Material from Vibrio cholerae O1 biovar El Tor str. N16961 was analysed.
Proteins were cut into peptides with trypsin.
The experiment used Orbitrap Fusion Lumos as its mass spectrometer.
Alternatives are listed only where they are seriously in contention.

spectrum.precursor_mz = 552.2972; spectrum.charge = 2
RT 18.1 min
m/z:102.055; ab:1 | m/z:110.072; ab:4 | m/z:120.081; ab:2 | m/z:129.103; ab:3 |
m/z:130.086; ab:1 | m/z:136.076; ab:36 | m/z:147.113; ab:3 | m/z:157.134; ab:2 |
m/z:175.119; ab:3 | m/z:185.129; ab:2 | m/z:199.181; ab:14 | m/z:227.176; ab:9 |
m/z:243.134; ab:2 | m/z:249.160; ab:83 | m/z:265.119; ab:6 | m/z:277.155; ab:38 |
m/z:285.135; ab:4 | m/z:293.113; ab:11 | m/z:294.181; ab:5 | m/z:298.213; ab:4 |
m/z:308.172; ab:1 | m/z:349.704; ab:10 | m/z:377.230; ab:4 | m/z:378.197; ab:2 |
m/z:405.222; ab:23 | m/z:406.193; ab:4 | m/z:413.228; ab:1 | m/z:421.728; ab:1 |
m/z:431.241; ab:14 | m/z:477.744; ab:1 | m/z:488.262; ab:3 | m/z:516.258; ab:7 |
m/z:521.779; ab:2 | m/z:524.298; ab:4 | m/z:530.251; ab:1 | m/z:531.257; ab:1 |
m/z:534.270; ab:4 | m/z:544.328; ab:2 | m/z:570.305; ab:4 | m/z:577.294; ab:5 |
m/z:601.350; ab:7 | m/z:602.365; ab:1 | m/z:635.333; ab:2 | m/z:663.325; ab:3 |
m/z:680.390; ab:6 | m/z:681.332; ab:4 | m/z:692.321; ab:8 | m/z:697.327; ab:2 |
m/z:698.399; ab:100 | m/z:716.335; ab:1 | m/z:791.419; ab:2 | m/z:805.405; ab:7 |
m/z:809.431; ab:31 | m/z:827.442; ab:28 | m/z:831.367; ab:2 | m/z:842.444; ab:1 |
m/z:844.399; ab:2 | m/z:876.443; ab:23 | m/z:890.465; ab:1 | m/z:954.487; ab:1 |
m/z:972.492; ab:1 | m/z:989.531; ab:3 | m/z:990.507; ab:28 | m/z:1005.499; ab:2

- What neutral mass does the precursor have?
  (m/z − 1.00728) × 2 = 1102.580 Da.

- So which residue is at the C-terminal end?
  K = lysine.

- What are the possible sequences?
  IYEPGLHFK (99%)

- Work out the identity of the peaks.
  immonium E: 102.055
immonium H: 110.072
immonium F: 120.081
y1-H2O: 129.103
y1-NH3: 130.086
immonium Y: 136.076
y1: 147.113
a2: 249.160
internal YE-CO: 265.119
b2: 277.155
internal HF: 285.135
internal YE: 293.113
y2: 294.181
internal GLH: 308.172
y6++: 349.704
y7-H2O++: 405.222
y3-H2O: 413.228
y3: 431.241
y4: 544.328
y5: 601.350
y6: 698.399
y7-H2O: 809.431
y7: 827.442
y8-H2O: 972.492
y8: 990.507

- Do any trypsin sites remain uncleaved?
  None.

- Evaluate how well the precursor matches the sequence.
  The calculated m/z is 552.2978, so the error is -1.2 ppm.